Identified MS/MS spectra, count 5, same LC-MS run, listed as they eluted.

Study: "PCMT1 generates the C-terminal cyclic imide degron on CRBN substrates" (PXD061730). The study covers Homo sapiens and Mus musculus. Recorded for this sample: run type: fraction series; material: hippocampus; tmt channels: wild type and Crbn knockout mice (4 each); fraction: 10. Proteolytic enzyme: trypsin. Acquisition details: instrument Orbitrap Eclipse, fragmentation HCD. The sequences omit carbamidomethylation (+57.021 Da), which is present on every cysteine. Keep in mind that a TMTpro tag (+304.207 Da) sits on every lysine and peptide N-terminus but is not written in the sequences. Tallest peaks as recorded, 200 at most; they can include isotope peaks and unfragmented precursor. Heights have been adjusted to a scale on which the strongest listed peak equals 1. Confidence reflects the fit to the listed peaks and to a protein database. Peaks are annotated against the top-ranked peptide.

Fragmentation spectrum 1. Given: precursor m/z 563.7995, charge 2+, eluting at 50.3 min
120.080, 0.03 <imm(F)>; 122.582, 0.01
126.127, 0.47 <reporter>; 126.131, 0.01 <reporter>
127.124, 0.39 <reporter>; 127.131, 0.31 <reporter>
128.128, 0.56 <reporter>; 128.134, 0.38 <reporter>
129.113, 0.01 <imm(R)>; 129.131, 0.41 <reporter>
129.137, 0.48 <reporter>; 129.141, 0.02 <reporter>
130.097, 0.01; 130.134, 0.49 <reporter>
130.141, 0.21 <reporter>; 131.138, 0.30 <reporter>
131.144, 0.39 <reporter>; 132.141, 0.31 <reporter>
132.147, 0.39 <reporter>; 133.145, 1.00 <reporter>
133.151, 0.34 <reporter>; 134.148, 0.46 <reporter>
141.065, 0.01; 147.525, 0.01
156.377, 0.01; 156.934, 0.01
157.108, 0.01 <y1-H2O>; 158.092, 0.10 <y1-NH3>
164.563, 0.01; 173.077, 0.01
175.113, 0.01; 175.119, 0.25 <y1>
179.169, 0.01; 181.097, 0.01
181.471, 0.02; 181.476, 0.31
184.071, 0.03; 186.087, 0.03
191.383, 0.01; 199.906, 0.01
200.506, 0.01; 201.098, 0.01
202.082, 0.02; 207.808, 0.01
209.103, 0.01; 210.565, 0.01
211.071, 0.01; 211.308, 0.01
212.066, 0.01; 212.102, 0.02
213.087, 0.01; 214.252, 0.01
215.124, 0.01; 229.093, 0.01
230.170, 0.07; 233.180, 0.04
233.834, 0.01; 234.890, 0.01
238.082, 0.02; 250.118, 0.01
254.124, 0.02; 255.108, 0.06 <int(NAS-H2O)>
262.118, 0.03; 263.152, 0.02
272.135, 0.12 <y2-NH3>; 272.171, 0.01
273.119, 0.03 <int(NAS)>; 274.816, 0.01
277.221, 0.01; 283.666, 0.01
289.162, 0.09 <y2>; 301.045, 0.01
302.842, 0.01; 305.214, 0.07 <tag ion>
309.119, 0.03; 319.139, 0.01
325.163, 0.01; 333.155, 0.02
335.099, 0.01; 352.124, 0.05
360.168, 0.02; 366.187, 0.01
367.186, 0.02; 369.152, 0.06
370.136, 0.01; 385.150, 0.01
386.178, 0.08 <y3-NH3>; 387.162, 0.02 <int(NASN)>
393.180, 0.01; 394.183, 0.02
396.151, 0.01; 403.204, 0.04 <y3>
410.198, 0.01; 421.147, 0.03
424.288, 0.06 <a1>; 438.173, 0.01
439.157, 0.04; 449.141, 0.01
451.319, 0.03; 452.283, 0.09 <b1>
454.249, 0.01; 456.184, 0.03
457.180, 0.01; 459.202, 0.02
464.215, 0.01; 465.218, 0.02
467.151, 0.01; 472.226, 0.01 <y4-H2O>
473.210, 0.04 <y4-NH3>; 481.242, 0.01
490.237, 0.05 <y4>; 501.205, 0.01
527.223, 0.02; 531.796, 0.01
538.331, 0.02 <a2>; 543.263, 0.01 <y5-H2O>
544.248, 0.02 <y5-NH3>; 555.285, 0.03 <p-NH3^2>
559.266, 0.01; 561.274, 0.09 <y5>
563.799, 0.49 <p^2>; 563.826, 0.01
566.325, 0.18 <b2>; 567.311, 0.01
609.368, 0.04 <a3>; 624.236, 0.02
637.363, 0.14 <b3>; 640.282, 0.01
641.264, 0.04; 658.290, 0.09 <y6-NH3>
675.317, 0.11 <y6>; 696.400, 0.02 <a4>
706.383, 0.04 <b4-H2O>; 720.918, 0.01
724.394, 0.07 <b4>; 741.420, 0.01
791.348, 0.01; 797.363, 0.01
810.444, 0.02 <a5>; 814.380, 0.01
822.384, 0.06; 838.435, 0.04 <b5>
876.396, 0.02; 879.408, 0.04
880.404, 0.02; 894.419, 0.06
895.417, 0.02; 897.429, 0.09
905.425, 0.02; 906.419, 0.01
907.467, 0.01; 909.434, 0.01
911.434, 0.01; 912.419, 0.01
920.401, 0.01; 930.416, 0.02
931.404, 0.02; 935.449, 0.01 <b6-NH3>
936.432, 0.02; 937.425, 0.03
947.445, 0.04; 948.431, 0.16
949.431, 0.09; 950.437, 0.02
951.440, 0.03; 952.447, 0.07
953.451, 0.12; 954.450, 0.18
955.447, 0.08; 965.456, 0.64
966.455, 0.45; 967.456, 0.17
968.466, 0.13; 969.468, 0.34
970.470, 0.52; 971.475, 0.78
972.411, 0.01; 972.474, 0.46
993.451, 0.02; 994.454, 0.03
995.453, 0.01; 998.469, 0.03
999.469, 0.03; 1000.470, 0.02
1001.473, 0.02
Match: FNASNNR
Reliability: 99%
Modifications: only the fixed ones; Precursor mass error: -0.6 ppm; Share of listed intensity explained: 59%; Observed mass: 1125.584 Da

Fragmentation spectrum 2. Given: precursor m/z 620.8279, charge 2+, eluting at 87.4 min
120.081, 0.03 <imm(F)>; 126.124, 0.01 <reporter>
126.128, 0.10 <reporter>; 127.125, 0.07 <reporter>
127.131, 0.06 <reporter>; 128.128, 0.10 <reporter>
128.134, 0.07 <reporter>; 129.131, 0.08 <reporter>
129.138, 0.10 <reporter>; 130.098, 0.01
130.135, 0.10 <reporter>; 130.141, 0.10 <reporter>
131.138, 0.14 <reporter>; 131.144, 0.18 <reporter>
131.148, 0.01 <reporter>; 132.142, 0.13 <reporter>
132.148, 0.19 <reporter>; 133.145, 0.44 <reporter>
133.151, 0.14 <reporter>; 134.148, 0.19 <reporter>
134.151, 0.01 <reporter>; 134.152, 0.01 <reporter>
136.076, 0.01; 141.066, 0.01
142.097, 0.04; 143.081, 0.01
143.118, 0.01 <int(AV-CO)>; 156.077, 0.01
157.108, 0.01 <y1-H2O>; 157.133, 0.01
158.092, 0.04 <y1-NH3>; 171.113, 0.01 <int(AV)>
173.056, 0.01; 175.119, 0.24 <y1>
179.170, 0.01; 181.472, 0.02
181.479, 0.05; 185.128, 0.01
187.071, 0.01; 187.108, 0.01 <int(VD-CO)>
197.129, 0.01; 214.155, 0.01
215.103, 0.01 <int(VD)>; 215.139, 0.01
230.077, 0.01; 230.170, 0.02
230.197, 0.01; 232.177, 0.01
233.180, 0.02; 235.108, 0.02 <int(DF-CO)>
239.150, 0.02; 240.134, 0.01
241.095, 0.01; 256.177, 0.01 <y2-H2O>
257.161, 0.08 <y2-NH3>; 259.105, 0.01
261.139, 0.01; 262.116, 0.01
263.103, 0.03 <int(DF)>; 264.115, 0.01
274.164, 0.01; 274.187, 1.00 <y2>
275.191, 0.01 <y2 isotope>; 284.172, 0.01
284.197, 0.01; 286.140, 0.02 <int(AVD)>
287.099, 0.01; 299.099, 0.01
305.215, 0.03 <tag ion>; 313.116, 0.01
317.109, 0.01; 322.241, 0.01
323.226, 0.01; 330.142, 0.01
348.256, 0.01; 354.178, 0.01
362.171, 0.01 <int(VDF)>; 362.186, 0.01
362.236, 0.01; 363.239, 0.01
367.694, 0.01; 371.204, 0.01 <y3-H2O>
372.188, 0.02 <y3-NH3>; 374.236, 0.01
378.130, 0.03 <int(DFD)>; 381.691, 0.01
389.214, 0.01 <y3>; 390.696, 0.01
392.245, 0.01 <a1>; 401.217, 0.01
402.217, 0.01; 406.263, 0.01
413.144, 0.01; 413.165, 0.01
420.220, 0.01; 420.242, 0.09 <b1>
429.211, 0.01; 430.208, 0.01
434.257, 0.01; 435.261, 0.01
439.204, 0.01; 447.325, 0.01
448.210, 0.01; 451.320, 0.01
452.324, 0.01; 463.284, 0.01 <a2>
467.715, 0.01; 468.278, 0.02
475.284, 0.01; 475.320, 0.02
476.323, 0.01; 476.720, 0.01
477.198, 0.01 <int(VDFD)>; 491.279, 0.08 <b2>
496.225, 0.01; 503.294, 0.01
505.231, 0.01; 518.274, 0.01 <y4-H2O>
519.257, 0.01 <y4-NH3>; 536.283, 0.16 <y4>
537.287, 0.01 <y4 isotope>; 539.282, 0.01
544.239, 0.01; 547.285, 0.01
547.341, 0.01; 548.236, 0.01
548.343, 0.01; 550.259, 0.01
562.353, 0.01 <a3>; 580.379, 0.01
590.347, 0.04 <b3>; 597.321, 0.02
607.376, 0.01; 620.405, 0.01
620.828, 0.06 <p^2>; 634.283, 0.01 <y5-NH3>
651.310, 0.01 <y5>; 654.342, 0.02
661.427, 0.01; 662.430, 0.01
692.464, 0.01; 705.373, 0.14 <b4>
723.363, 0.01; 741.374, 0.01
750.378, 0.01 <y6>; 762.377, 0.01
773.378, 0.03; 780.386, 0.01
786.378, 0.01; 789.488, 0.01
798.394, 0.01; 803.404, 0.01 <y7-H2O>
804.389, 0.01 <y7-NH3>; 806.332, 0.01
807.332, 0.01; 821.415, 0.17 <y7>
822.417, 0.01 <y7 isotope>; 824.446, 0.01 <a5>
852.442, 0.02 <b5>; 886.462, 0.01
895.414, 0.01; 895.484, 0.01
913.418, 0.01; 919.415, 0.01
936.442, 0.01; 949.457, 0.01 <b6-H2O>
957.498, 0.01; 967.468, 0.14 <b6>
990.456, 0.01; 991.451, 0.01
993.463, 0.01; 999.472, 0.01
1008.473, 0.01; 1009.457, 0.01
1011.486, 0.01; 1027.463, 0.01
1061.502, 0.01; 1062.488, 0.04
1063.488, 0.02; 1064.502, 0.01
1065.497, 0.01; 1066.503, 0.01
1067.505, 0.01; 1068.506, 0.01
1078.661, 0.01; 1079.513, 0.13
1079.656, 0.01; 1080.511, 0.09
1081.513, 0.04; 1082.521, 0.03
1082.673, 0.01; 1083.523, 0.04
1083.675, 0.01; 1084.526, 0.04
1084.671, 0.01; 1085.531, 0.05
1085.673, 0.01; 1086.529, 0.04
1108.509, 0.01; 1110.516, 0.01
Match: DAVDFDVR
Reliability: 99%
Modifications: only the fixed ones; Precursor mass error: -0.6 ppm; Share of listed intensity explained: 77%; Observed mass: 1239.641 Da

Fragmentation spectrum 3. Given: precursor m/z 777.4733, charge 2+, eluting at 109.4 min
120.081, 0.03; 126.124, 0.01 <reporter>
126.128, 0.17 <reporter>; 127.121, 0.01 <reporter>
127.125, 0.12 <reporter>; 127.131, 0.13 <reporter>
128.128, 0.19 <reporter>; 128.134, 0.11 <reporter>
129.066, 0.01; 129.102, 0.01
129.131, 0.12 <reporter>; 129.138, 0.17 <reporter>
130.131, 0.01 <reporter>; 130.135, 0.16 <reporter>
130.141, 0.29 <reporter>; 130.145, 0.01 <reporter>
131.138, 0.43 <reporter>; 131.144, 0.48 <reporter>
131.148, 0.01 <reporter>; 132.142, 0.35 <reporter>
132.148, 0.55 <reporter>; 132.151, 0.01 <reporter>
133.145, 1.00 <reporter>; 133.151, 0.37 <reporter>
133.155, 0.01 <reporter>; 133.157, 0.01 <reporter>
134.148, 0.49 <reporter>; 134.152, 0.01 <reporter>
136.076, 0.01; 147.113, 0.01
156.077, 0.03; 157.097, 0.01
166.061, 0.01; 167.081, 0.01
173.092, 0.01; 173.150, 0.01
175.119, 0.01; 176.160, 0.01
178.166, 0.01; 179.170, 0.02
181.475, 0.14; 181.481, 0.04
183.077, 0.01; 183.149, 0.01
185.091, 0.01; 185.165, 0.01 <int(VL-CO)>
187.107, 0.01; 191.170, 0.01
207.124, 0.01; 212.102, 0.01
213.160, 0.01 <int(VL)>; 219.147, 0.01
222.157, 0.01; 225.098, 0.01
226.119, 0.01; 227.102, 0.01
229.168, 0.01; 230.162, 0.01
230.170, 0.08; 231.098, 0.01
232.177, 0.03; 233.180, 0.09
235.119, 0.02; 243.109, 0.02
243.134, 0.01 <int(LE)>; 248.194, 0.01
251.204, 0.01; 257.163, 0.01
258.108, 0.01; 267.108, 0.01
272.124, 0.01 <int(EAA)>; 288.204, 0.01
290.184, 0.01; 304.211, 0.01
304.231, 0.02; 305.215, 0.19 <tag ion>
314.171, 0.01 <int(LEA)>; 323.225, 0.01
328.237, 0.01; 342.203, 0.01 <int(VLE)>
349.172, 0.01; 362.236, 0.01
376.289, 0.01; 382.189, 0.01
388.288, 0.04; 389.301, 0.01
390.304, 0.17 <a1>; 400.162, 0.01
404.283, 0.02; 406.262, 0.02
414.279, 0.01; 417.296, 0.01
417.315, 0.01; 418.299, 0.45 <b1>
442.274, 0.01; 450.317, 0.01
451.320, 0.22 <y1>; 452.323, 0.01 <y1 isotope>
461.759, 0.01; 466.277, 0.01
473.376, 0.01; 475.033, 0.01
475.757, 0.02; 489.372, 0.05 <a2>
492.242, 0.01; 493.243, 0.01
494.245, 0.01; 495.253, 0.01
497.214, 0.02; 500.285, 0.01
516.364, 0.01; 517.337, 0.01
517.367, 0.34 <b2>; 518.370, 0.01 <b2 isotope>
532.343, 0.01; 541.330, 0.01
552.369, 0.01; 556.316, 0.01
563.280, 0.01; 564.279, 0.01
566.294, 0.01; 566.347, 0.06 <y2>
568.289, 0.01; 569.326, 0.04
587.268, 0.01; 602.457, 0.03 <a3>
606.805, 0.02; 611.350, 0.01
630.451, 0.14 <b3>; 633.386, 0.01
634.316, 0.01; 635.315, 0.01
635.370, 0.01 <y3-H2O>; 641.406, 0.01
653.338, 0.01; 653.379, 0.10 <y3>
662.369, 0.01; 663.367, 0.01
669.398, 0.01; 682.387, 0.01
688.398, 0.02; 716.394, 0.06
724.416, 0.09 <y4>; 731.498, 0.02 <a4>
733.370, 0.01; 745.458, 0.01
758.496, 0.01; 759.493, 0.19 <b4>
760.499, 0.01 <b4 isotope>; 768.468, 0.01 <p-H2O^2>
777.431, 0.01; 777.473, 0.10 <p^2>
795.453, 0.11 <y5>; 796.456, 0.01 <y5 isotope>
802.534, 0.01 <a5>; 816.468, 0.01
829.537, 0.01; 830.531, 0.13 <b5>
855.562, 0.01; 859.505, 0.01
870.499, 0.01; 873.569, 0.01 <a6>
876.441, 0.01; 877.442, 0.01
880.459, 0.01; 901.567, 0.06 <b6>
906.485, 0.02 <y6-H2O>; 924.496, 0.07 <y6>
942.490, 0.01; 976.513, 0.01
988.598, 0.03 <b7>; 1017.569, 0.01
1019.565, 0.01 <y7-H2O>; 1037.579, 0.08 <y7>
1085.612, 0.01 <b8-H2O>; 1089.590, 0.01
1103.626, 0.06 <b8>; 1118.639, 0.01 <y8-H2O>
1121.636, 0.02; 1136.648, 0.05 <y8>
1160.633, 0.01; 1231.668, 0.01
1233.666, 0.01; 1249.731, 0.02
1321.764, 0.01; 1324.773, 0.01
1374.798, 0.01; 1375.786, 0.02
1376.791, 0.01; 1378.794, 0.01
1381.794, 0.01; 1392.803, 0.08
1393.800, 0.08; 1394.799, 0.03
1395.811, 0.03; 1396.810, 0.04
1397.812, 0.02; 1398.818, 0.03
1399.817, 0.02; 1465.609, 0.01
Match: LVLEAASDK
Reliability: 99%
Modifications: only the fixed ones; Precursor mass error: -0.1 ppm; Share of listed intensity explained: 81%; Observed mass: 1552.932 Da

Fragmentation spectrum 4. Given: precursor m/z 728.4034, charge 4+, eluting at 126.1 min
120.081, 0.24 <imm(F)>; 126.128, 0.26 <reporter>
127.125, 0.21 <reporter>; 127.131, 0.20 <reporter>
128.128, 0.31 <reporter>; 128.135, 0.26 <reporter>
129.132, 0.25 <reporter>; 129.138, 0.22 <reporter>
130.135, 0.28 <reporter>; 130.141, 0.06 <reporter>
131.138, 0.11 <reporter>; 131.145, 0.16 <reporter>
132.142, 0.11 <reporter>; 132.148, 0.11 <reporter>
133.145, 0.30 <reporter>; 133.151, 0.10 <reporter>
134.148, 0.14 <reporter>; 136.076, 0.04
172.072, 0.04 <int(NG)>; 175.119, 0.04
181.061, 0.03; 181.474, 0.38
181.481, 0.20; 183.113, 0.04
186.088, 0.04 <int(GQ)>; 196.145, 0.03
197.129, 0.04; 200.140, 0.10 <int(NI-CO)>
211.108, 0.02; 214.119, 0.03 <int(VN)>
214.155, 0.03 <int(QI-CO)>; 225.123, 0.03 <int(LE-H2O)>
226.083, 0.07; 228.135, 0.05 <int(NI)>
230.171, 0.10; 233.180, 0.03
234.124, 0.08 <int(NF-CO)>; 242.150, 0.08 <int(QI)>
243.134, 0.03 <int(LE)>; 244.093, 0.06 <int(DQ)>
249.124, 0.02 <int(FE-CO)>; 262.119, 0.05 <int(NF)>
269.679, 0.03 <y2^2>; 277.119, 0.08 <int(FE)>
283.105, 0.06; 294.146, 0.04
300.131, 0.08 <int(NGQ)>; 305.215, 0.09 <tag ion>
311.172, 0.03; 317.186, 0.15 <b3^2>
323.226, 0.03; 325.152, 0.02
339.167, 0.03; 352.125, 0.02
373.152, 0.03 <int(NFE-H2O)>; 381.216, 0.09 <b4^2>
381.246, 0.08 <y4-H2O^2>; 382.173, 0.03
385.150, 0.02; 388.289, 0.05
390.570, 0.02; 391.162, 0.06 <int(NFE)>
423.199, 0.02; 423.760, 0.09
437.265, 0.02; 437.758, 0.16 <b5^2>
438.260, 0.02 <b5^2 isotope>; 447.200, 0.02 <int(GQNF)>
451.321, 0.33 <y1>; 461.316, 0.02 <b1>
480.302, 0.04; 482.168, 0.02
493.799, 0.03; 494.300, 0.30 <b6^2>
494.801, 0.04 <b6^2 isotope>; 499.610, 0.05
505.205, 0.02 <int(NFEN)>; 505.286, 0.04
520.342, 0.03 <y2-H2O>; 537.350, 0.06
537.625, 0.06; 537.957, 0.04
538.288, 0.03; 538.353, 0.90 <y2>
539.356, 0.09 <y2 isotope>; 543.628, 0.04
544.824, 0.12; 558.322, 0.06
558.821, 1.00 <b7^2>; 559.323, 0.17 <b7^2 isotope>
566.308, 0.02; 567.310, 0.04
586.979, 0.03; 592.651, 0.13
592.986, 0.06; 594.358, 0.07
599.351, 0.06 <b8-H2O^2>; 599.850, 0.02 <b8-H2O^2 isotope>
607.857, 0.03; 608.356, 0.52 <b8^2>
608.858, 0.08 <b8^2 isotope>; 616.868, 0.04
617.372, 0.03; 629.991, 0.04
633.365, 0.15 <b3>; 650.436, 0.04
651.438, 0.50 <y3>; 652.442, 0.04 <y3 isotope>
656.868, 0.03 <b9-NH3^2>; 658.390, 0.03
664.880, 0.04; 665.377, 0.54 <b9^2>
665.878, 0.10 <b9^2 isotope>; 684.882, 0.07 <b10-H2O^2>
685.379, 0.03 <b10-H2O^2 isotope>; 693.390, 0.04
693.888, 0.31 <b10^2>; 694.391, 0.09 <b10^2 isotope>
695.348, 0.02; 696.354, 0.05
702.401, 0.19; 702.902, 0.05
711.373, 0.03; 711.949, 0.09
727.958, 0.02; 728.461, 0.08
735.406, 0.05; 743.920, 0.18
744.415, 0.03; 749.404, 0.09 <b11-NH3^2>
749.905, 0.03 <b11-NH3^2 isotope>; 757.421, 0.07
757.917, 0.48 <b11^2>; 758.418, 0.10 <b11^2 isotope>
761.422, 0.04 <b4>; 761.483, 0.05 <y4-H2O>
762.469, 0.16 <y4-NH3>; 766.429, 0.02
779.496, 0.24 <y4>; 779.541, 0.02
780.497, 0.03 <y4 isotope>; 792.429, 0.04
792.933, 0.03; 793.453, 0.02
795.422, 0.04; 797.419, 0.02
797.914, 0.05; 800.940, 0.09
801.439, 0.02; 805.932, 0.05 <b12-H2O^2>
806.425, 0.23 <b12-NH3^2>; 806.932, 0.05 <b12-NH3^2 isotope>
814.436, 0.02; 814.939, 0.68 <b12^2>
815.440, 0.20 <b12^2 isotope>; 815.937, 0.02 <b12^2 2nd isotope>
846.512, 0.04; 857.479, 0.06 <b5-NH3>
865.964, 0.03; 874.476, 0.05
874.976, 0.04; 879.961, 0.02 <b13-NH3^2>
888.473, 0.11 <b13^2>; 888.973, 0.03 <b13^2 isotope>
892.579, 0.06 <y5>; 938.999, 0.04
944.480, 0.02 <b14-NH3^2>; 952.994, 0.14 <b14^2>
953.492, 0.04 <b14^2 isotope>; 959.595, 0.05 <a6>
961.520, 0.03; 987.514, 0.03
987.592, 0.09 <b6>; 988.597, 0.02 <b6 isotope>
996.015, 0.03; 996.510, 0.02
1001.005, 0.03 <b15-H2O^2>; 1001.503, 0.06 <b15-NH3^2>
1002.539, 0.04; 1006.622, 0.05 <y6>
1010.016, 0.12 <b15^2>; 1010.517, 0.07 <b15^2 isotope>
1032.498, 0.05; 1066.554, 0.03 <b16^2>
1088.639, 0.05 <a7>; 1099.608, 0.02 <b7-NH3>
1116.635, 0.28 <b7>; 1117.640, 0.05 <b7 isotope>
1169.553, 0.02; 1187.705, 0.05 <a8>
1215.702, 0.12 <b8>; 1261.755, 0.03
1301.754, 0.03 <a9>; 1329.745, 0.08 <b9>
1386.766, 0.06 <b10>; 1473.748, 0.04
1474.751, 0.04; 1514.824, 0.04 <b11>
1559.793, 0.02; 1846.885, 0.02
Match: RGDQILEVNGQNFENIQLSK
Reliability: 99%
Modifications: only the fixed ones; Precursor mass error: -0.4 ppm; Share of listed intensity explained: 76%; Observed mass: 2909.584 Da

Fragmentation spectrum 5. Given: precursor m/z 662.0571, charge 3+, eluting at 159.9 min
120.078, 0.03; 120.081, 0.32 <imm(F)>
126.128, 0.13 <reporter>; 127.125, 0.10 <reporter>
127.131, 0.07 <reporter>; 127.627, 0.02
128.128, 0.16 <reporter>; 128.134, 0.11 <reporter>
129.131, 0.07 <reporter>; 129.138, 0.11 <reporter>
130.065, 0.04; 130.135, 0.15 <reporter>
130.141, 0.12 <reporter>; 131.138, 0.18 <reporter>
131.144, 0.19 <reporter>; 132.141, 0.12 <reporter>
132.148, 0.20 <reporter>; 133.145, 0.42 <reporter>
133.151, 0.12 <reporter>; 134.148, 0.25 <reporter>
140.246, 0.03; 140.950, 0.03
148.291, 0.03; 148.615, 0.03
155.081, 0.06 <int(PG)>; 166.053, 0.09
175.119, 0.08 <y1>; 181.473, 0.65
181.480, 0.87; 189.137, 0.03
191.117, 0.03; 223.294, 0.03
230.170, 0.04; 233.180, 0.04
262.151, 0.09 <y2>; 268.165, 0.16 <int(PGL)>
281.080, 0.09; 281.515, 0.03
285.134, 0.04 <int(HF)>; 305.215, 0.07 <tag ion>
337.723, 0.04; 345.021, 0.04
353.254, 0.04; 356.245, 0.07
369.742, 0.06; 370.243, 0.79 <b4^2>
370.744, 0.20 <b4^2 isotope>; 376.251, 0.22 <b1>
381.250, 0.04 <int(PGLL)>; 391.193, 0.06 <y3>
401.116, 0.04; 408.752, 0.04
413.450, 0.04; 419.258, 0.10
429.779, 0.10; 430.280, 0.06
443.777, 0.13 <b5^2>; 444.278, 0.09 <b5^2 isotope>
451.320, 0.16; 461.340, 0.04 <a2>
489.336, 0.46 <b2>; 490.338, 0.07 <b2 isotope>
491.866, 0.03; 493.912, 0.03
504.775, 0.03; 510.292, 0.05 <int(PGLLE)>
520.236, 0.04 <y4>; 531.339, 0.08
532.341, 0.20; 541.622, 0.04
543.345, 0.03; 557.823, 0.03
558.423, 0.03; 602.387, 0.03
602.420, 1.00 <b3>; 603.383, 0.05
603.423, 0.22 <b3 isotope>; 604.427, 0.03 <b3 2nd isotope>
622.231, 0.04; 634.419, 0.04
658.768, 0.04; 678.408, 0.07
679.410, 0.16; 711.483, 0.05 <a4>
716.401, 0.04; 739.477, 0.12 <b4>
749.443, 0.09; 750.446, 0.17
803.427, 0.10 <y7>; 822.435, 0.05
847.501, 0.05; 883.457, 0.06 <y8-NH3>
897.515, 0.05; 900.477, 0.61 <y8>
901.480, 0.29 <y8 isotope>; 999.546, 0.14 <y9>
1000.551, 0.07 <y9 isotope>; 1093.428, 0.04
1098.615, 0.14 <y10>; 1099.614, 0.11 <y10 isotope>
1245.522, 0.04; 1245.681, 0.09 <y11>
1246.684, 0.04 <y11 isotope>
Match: AILHFVVPGLLEESR
Reliability: 99%
Modifications: only the fixed ones; Precursor mass error: +0.8 ppm; Share of listed intensity explained: 66%; Observed mass: 1983.149 Da